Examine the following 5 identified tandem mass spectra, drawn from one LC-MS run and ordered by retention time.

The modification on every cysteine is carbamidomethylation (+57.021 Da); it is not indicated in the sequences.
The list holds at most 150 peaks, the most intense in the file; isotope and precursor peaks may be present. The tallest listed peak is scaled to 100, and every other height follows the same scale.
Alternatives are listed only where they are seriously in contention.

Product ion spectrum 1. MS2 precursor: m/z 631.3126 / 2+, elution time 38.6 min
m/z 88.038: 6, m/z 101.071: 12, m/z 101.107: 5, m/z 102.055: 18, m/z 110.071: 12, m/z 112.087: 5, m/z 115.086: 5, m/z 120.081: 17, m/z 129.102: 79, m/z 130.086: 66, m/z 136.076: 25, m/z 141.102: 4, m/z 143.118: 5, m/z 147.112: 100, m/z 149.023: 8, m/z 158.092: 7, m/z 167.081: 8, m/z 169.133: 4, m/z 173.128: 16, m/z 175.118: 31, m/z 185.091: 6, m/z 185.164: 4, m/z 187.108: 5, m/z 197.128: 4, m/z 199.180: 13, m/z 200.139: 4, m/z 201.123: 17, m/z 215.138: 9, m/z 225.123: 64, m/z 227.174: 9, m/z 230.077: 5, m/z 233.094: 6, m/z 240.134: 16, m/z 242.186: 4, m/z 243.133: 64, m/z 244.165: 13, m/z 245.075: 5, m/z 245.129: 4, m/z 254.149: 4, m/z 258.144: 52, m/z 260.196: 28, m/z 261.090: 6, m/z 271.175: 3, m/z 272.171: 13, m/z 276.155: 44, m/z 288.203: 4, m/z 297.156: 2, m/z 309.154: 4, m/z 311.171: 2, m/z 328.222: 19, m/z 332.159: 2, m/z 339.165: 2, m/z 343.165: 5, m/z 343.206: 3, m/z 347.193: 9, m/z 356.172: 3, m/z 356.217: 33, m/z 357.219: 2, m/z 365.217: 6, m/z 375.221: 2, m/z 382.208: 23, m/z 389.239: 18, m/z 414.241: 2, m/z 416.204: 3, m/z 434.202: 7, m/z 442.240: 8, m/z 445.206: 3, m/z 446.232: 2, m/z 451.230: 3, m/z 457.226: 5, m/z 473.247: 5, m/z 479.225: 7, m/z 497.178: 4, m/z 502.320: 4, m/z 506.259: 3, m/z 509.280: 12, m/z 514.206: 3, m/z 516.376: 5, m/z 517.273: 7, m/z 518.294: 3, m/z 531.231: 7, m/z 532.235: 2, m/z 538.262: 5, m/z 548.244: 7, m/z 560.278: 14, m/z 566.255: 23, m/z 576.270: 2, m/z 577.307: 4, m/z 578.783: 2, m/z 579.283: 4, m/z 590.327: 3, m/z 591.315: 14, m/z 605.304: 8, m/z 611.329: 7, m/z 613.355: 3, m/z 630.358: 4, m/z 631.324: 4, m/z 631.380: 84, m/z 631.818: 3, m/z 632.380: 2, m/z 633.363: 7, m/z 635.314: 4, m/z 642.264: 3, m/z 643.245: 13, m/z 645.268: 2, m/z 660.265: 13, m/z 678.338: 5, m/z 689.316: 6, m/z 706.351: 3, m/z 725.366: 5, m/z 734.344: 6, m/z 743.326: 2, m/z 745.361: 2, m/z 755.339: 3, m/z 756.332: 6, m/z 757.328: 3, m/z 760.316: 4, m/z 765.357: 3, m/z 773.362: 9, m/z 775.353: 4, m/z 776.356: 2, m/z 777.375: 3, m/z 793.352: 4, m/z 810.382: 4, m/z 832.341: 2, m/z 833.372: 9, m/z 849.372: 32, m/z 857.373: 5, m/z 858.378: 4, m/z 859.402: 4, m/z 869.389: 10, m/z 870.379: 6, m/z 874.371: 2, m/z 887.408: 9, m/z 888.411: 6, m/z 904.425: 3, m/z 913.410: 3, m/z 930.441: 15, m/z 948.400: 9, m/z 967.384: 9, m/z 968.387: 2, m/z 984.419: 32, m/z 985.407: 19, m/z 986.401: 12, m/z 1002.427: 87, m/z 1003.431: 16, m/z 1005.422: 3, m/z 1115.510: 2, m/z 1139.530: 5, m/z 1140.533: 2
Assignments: 147.112 y1, 260.196 y2, 375.221 y3, 416.204 b3, 531.231 b4, 660.265 b5, 773.362 b6, 887.408 b7, 1002.427 b8, 1115.510 b9, 129.102 y1-H2O, 130.086 y1-NH3, 242.186 y2-H2O, 514.206 b4-NH3, 642.264 b5-H2O, 643.245 b5-NH3, 755.339 b6-H2O, 756.332 b6-NH3, 869.389 b7-H2O, 870.379 b7-NH3, 984.419 b8-H2O, 985.407 b8-NH3, 101.071 a1, 745.361 a6, 859.402 a7, 88.038 immonium D, 101.107 immonium K, 102.055 immonium E, 112.087 immonium R-NH3, 532.235 b4 13C, 888.411 b7 13C, 1003.431 b8 13C
Peptide candidates: {"QMRDELNDIK": 0.99}
Backbone bonds with an ion: 7 of 9
Source protein: LTD domain-containing protein (A0A5K4FFR4)
Measured neutral mass: 1260.611 Da

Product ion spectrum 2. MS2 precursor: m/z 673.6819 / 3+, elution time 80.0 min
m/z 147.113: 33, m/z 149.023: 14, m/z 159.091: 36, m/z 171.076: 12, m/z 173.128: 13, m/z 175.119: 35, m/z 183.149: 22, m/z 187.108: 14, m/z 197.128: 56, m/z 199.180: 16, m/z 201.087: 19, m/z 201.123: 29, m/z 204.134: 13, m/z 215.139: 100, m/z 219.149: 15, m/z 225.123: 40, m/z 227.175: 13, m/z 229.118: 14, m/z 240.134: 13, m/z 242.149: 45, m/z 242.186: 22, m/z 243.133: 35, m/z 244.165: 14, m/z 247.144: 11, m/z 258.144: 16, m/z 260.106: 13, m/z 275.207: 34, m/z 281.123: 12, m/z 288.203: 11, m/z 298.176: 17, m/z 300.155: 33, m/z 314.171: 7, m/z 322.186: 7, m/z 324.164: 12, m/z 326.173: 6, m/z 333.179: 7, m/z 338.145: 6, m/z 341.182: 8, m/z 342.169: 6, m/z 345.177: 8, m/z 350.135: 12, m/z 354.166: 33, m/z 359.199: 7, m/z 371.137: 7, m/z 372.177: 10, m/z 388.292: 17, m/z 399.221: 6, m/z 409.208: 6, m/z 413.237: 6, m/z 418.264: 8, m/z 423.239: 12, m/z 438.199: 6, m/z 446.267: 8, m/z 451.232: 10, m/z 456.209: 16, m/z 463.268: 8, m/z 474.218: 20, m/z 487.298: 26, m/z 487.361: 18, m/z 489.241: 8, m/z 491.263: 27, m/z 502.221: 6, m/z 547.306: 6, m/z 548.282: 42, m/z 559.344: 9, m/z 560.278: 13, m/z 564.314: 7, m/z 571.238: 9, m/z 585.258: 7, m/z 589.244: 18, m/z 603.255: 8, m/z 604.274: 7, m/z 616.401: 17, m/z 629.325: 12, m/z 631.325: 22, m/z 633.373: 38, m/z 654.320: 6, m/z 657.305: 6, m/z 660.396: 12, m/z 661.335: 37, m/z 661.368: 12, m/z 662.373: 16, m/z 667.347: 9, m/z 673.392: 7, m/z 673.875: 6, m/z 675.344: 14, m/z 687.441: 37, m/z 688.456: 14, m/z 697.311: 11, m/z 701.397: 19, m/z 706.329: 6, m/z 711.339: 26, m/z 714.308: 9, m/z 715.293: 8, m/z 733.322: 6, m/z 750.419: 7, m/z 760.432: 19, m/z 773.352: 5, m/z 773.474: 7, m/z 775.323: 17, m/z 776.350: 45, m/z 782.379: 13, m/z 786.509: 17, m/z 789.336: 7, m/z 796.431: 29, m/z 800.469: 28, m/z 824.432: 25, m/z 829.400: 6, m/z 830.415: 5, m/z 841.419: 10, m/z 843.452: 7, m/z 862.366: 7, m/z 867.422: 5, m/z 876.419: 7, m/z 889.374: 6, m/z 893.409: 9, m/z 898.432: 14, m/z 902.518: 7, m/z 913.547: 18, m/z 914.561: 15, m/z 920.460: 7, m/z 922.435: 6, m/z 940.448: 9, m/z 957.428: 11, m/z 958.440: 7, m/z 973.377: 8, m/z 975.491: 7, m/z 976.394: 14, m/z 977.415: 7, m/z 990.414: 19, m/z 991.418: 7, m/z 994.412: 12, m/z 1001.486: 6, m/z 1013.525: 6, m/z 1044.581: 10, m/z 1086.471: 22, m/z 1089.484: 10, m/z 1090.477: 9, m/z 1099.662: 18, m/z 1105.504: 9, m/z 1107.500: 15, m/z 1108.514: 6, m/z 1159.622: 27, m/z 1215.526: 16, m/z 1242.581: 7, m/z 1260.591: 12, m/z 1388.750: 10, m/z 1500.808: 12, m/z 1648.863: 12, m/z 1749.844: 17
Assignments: 147.113 y1, 275.207 y2, 388.292 y3, 487.361 y4, 616.401 y5, 687.441 y6, 786.509 y7, 1044.581 y9, 1159.622 y10, 1388.750 y12, 824.432 y14++, 243.133 b2, 372.177 b3, 225.123 b2-H2O, 354.166 b3-H2O, 714.308 b6-H2O, 715.293 b6-NH3, 957.428 b8-H2O, 1086.471 b9-H2O, 1215.526 b10-H2O, 215.139 a2, 300.155 internal-EVA, 345.177 internal-TKD, 399.221 internal-VAEV, 413.237 internal-AEVL, 474.218 internal-TKDE
Peptide candidates: {"ELEMQTKDEEVAEVLKK": 0.99}
Backbone bonds with an ion: 12 of 16
Measured neutral mass: 2018.024 Da

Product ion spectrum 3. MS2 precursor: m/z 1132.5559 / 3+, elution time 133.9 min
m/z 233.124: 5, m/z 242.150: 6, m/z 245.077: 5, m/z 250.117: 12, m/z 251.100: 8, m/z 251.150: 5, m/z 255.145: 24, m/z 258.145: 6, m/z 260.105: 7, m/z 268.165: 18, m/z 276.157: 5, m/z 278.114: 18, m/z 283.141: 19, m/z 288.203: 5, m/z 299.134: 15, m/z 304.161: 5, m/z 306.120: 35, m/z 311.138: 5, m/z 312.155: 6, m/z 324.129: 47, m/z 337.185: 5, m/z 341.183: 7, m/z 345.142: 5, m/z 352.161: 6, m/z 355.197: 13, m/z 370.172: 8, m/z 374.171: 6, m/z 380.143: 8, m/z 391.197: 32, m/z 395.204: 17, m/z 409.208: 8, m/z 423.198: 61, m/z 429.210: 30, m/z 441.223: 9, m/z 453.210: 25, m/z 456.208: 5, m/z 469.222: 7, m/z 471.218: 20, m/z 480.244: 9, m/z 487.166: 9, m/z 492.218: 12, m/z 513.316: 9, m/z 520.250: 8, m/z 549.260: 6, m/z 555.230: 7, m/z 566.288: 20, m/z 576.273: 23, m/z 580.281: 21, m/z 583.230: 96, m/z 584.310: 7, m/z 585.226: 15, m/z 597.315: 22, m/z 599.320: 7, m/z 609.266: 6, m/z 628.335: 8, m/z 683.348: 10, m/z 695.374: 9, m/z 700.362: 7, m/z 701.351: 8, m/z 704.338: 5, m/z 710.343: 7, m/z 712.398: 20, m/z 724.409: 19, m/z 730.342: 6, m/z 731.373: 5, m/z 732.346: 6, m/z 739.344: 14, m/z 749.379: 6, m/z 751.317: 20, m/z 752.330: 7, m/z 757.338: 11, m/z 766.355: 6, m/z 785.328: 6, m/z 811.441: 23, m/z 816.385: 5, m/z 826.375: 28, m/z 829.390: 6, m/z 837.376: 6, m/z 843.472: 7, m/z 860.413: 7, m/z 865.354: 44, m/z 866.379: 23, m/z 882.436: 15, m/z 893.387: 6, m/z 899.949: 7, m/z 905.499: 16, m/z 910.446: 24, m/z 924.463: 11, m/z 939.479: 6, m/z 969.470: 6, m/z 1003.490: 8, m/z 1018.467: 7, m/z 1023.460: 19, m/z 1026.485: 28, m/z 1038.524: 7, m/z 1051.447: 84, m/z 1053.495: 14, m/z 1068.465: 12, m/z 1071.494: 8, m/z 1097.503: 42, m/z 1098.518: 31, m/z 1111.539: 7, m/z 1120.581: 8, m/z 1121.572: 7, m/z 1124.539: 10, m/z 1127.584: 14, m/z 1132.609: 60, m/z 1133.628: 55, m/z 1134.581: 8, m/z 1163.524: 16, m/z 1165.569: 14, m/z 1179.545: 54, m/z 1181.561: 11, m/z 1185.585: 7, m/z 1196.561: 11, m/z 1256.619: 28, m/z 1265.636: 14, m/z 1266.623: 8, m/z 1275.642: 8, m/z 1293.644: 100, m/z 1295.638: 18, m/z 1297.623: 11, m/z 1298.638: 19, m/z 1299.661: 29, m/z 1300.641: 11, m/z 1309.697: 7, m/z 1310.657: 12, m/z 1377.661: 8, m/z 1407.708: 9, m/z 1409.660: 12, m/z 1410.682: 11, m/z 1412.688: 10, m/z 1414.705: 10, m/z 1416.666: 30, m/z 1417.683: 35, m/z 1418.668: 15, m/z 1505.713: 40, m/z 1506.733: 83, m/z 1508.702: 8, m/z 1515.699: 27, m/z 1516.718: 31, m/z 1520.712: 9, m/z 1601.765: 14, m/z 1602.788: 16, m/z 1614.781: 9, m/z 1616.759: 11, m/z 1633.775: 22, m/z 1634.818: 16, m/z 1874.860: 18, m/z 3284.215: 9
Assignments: 255.145 y2, 429.210 y4, 576.273 y5, 739.344 y6, 370.172 y6++, 826.375 y7, 1026.485 y9, 1097.503 y10, 549.260 y10++, 1293.644 y12, 1505.713 y14, 924.463 y17++, 324.129 b3, 423.198 b4, 583.230 b5, 751.317 b7, 865.354 b8, 1051.447 b9, 1179.545 b10, 1185.585 b22++, 1410.682 b26++, 1275.642 y12-H2O, 1616.759 y15-NH3, 306.120 b3-H2O, 730.342 b13-H2O++, 816.385 b15-H2O++, 395.204 a4, 555.230 a5, 258.145 internal-VAS, 268.165 internal-PVA, 283.141 internal-PAN, 299.134 internal-PNS, 312.155 internal-DPV, 341.183 internal-KPD, 355.197 internal-PVAS, 409.208 internal-PDPV, 469.222 internal-PANW, 471.218 internal-PNSAT, 480.244 internal-PDPVA, 597.315 internal-PANWK
Peptide candidates: {"HGEVCPANWKPNSATIKPDPVASLSYFSSVH": 0.99}
Backbone bonds with an ion: 17 of 30
Source protein: Thioredoxin peroxidase (TPx-2, Q9Y0D3)
Measured neutral mass: 3394.646 Da

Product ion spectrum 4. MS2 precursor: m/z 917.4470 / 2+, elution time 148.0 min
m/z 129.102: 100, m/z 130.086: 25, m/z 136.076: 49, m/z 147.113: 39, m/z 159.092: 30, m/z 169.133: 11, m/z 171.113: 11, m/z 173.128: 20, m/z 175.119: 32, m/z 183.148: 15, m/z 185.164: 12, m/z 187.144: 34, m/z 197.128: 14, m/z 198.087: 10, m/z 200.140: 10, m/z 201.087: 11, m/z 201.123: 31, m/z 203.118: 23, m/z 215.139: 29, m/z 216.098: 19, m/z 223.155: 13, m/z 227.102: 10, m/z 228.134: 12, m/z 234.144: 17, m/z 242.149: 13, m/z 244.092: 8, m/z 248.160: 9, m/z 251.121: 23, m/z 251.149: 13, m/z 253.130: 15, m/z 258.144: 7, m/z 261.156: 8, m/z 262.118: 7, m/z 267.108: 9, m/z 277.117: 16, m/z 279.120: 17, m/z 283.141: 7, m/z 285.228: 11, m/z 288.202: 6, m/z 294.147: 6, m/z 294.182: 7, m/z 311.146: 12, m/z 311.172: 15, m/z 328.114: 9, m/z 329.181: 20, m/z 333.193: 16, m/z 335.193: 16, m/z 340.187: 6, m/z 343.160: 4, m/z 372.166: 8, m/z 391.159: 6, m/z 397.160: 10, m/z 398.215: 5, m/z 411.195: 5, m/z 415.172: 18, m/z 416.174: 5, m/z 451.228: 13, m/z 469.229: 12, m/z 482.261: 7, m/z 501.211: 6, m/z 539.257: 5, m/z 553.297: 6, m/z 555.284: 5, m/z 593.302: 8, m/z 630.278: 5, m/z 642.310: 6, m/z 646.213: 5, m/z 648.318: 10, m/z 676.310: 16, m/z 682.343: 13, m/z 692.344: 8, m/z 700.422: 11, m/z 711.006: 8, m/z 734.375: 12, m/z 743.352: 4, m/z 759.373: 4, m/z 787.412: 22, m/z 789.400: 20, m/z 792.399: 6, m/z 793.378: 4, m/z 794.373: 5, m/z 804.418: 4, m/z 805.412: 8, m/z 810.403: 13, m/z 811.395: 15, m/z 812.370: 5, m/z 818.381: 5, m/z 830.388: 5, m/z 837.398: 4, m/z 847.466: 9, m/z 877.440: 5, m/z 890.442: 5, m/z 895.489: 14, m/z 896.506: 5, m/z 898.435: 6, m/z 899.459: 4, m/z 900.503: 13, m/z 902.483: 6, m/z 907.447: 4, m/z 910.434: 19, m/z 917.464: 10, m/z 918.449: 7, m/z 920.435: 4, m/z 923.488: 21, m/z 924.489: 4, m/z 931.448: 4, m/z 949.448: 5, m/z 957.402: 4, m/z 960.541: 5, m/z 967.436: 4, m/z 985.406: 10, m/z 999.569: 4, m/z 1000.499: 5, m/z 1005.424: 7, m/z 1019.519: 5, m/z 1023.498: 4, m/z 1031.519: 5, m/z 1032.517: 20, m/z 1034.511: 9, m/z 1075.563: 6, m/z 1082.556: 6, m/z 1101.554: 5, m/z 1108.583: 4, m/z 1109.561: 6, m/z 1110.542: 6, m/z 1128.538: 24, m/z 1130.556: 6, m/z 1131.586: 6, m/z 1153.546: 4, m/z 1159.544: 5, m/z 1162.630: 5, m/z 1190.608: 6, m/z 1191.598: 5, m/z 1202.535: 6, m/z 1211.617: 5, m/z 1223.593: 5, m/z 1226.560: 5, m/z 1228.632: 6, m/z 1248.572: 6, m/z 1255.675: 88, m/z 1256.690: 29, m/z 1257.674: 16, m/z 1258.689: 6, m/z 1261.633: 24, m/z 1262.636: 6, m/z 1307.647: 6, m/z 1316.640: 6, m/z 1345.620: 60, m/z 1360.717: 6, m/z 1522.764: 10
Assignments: 147.113 y1, 234.144 y2, 335.193 y3, 482.261 y4, 553.297 y5, 682.343 y6, 811.395 y7, 910.434 b7, 1023.498 b8, 129.102 y1-H2O, 130.086 y1-NH3, 793.378 y7-H2O, 907.447 y8-NH3, 136.076 immonium Y
Peptide candidates: {"KNFELDYLEEAFTSK": 0.90}
Backbone bonds with an ion: 8 of 14
Source protein: dolichyl-diphosphooligosaccharide--protein glycotransferase (G4LZ93)
Measured neutral mass: 1832.879 Da

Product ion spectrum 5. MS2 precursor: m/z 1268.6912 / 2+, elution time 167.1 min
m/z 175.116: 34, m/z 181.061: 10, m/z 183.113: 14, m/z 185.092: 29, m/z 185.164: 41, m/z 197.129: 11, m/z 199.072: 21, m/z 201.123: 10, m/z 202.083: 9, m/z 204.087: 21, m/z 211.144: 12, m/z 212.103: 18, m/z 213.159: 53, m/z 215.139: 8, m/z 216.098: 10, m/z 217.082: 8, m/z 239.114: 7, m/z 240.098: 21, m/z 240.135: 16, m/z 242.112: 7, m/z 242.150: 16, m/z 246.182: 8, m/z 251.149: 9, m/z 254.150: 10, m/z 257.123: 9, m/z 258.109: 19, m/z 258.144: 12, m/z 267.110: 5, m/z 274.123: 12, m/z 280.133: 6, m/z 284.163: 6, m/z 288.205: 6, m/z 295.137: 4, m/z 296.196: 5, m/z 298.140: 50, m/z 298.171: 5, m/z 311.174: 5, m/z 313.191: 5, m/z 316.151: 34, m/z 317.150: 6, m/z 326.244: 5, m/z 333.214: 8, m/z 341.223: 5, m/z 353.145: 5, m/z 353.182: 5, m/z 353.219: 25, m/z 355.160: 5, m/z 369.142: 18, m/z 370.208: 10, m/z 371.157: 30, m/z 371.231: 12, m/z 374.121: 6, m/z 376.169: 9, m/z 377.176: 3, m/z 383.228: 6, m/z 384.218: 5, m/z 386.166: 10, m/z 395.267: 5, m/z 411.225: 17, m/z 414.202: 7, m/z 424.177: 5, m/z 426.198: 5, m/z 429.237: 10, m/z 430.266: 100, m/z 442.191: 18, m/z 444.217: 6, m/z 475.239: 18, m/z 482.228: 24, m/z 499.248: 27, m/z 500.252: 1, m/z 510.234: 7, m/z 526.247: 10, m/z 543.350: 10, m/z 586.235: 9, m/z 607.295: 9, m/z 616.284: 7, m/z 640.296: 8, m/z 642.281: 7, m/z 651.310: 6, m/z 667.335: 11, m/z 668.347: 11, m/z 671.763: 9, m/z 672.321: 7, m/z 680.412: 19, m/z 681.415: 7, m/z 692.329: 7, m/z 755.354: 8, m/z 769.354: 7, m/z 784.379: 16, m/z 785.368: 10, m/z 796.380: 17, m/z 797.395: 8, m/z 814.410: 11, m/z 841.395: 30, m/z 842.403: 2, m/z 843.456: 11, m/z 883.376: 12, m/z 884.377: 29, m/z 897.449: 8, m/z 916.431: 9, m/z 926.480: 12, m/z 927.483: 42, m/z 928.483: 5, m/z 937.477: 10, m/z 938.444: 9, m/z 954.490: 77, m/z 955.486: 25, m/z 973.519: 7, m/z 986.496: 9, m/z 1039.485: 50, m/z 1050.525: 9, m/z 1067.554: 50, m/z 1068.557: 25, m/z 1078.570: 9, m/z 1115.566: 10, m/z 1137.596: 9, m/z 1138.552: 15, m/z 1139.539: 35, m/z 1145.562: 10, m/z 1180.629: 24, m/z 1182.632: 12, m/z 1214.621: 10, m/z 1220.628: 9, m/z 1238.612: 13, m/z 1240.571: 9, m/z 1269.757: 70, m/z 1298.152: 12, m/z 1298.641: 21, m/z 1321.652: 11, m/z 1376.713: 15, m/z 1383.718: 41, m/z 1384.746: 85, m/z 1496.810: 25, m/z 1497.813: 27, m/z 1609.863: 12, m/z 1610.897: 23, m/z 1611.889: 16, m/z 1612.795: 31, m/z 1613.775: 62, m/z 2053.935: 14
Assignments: 246.182 y2, 333.214 y3, 430.266 y4, 543.350 y5, 680.412 y6, 1496.810 y13, 217.082 b2, 316.151 b3, 429.237 b4, 927.483 b8, 199.072 b2-H2O, 298.140 b3-H2O, 411.225 b4-H2O, 667.335 b6-H2O, 796.380 b7-H2O, 1137.596 b20-NH3++, 284.163 internal-PSV, 370.208 internal-IQQ, 386.166 internal-QQE, 681.415 y6 13C, 928.483 b8 13C, 1497.813 y13 13C
Peptide candidates: {"ESVIQQELLLGLNQQYHLPSVK": 0.99}
Backbone bonds with an ion: 10 of 21
Source protein: Putative methionyl-tRNA synthetase (G4V705)
Measured neutral mass: 2535.368 Da

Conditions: The sample originates from Schistosoma mansoni. Conditions of this sample: material: male head; time: adult, 45 days after mouse infection; sex: male. Protease used: trypsin.